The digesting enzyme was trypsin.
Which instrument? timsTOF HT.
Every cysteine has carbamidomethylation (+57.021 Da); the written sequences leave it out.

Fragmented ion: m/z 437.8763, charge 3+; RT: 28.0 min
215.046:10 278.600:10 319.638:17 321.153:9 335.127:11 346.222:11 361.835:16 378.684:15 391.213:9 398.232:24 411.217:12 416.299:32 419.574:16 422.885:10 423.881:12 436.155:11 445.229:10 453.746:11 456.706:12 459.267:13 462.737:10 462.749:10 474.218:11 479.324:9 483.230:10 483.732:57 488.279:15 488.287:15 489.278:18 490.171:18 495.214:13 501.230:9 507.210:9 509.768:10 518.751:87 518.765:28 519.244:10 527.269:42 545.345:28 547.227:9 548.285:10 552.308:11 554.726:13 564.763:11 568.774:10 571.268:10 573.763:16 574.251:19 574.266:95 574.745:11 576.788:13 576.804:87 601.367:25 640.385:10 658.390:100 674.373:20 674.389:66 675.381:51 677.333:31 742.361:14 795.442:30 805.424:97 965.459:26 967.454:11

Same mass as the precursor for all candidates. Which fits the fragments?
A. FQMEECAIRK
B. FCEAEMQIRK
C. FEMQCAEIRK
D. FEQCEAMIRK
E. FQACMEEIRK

E (FQACMEEIRK). Ion types: b and y; matched: 2 for A, 1 for B, 2 for C, 1 for D and 8 for E.

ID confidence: 0.99
Fragment matches: 416.299 -> y3 | 474.218 -> y7-H2O²⁺ | 483.230 -> y7²⁺ | 490.171 -> b4-NH3 | 507.210 -> b4 | 518.751 -> y8²⁺ | 545.345 -> y4 | 573.763 -> y9-H2O²⁺ | 574.251 -> b9-H2O²⁺ | 574.266 -> y9-NH3²⁺ | 574.745 -> b9-NH3²⁺ | 674.389 -> y5 | 805.424 -> y6 | 965.459 -> y7